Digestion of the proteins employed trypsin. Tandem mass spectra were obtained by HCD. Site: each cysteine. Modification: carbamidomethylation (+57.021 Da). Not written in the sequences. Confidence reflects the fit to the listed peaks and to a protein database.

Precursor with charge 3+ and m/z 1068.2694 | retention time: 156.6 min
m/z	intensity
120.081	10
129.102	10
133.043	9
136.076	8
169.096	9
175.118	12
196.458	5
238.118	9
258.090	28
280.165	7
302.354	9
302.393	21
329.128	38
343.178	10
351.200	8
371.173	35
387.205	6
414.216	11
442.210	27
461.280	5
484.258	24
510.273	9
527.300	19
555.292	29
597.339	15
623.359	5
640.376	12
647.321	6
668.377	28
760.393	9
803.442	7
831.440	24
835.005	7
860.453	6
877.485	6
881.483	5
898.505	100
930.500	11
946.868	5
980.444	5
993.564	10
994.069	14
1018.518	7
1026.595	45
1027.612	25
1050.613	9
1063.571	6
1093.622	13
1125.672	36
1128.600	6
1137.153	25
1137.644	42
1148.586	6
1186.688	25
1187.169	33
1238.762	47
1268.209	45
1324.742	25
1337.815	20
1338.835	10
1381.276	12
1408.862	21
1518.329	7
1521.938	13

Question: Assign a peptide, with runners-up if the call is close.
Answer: APCILLYVSSLTTDFLAVLVKPTGNLQIR
Probability: 0.99

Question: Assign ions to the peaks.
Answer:
120.081  immonium F
133.043  immonium C(cam)
136.076  immonium Y
169.096  b2
175.118  y1
258.090  PC internal
329.128  b3
371.173  PCI internal
387.205  CIL internal
414.216  a4
442.210  b4
484.258  PCIL internal
527.300  a5
555.292  b5
597.339  PCILL internal
640.376  a6
668.377  b6
760.393  PCILLY internal
803.442  a7
831.440  b7
835.005  y15^2+
881.483  y8-NH3
898.505  y8
930.500  b8
993.564  y18^2+
994.069  y18^2+ isotope
1026.595  y9
1027.612  y9 isotope
1093.622  y20^2+
1125.672  y10
1137.153  y21^2+
1137.644  y21^2+ isotope
1186.688  y22^2+
1238.762  y11
1268.209  y23^2+
1324.742  y24^2+
1337.815  y12
1338.835  y12 isotope
1381.276  y25^2+
1408.862  y13
1521.938  y14

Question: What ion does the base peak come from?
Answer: The annotation at m/z 898.505 is y8, which stands for the last 8 residues (PTGNLQIR), charge 1+.

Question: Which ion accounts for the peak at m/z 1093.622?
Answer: The peak at m/z 1093.622 belongs to y20^2+, i.e. the last 20 residues (SLTTDFLAVLVKPTGNLQIR), charge 2+.

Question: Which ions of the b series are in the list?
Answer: b2, b3, b4, b5, b6, b7 and b8.